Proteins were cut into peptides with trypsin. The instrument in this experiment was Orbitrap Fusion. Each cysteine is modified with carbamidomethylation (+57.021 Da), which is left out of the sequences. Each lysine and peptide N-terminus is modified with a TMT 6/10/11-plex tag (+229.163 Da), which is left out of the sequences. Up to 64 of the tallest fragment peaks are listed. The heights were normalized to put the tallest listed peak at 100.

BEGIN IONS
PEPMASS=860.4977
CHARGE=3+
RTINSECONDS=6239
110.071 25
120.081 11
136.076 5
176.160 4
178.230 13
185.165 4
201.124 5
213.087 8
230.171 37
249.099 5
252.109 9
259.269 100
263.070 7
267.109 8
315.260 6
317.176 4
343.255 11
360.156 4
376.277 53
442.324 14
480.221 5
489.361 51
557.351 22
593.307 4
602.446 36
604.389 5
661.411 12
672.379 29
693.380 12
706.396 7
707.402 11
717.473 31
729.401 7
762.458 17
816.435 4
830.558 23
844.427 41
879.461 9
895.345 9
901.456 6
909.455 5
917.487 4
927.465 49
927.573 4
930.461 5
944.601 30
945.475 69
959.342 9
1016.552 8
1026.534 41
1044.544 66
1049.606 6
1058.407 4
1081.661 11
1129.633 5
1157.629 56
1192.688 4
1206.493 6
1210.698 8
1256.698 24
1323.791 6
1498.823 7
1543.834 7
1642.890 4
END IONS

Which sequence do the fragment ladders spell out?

The precursor sits at m/z 860.4977 with charge 3+, so the neutral mass is 2578.471 Da.

y-ion series, C-terminus onward, starting at 19.018 (water plus a proton):
y1 376.277: +357.259 = K(+229.16)
y2 489.361: +113.084 = L/I
y3 602.446: +113.085 = L/I
y4 717.473: +115.027 = D
y5 830.558: +113.085 = L/I
y6 944.601: +114.043 = N
y7 1081.661: +137.060 = H
y8 1210.698: +129.037 = E
y9 1323.791: +113.093 = L/I
MH+ minus the last y ion: 1255.69 = an unresolved gap

With a proton (1.007) as the starting point, the b ladder from the N-terminus reads:
b1 343.255: +342.248 = L/I with the terminal +229.16
b2 442.324: +99.069 = V
b3 557.351: +115.027 = D
b4 672.379: +115.028 = a gap consistent with D
b5 729.401: +57.022 = G
b6 844.427: +115.026 = D
b7 945.475: +101.048 = T
b8 1044.544: +99.069 = V
b9 1157.629: +113.085 = L/I
b10 1256.698: +99.069 = V
b12 1498.823: +242.125 = a gap, perhaps E + L/I

The steps fix LVD[gap 115.028]GDTVLVLEHNLDLLK, where a mass stands for residues that they leave open. Any L could be I.

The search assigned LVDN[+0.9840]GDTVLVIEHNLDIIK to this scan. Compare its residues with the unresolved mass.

115.028 = N[+0.9840] (calculated 115.027)
Total: 2578.462 Da calculated, 2578.471 Da from the precursor.

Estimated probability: 0.99
Fragment matches:
H immonium: 110.071
int TV: 201.124
cleaved tag: 230.171
int EH-H2O: 249.099
int HN: 252.109
int EH: 267.109
a1: 315.260
b1: 343.255
y1: 376.277
b2: 442.324
int HNLD: 480.221
y2: 489.361
b3: 557.351
y3: 602.446
b4: 672.379
y4: 717.473
b5: 729.401
a6: 816.435
y5: 830.558
b6: 844.427
a7: 917.487
b7-H2O: 927.465
y6-NH3: 927.573
y6: 944.601
b7: 945.475
a8: 1016.552
b8-H2O: 1026.534
b8: 1044.544
y7: 1081.661
a9: 1129.633
b9: 1157.629
y8-H2O: 1192.688
y8: 1210.698
b10: 1256.698
y9: 1323.791
b12: 1498.823